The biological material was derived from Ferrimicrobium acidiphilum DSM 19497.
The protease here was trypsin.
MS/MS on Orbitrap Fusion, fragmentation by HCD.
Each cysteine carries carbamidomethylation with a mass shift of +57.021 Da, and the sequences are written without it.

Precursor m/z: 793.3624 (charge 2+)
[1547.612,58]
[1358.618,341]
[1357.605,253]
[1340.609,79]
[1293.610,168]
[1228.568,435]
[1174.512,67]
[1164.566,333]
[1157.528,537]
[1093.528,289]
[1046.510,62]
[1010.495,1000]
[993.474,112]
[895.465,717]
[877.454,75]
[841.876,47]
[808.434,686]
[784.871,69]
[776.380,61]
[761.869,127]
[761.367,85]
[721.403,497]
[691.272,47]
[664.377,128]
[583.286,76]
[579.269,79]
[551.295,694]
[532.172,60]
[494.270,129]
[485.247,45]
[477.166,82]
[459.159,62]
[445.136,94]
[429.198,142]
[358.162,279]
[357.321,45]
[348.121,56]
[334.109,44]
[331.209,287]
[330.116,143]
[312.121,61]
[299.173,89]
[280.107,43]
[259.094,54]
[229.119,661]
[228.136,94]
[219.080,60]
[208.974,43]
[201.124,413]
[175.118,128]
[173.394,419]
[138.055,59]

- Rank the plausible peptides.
  VEEAM[+15.9949]DSSGLGYGVR
Assignment confidence: almost certain
Other possibilities: none close

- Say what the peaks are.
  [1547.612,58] ?
[1358.618,341] y13 M+1
[1357.605,253] y13
[1340.609,79] ?
[1293.610,168] y13-CH4SO
[1228.568,435] y12
[1174.512,67] ?
[1164.566,333] y12-CH4SO
[1157.528,537] y11
[1093.528,289] y11-CH4SO
[1046.510,62] ?
[1010.495,1000] y10
[993.474,112] y10-NH3
[895.465,717] y9
[877.454,75] y9-H2O
[841.876,47] ?
[808.434,686] y8
[784.871,69] ?
[776.380,61] ?
[761.869,127] precursor-CH4SO++ M+1
[761.367,85] precursor-CH4SO++
[721.403,497] y7
[691.272,47] ?
[664.377,128] y6
[583.286,76] ?
[579.269,79] y11++
[551.295,694] y5
[532.172,60] ?
[494.270,129] y4
[485.247,45] ?
[477.166,82] internal-EEAM[+15.9949]
[459.159,62] ?
[445.136,94] ?
[429.198,142] b4
[358.162,279] b3
[357.321,45] ?
[348.121,56] internal-EAM[+15.9949]
[334.109,44] internal-AM[+15.9949]D
[331.209,287] y3
[330.116,143] ?
[312.121,61] ?
[299.173,89] ?
[280.107,43] ?
[259.094,54] internal-EE
[229.119,661] b2
[228.136,94] internal-GLG
[219.080,60] internal-AM[+15.9949]
[208.974,43] ?
[201.124,413] a2
[175.118,128] y1
[173.394,419] ?
[138.055,59] ?